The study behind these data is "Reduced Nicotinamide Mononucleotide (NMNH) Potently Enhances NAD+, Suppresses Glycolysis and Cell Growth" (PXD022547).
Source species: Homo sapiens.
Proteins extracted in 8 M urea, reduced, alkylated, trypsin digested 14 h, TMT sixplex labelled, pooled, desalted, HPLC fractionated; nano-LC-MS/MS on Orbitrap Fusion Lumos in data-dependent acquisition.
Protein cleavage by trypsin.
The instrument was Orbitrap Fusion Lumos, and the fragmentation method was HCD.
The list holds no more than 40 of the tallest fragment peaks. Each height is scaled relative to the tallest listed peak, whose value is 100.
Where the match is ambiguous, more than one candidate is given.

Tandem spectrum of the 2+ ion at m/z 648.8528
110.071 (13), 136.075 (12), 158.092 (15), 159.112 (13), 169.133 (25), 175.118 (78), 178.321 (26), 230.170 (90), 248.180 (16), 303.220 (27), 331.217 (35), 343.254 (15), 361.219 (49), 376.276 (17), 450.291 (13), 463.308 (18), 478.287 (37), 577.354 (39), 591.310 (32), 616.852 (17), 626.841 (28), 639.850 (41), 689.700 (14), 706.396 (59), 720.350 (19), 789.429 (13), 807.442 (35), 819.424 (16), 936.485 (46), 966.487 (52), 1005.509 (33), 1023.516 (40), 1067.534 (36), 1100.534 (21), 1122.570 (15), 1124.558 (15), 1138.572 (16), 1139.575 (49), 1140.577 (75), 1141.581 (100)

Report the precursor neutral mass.
The m/z less the proton mass (1.00728), all multiplied by 2, is 1295.691 Da.

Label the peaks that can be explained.
175.118 -> y_1, 361.219 -> y_3, 591.310 -> y_5, 720.350 -> y_6, 819.424 -> y_7, 966.487 -> y_8, 331.217 -> b_1, 478.287 -> b_2, 577.354 -> b_3, 706.396 -> b_4, 807.442 -> b_5, 936.485 -> b_6, 1023.516 -> b_7, 158.092 -> y_1-17, 789.429 -> b_5-18, 1005.509 -> b_7-18, 303.220 -> a_1, 450.291 -> a_2, 639.850 -> prec-18^2, 230.170 -> whole tag

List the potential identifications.
[TMT6plex]-TFVETESVR (99%)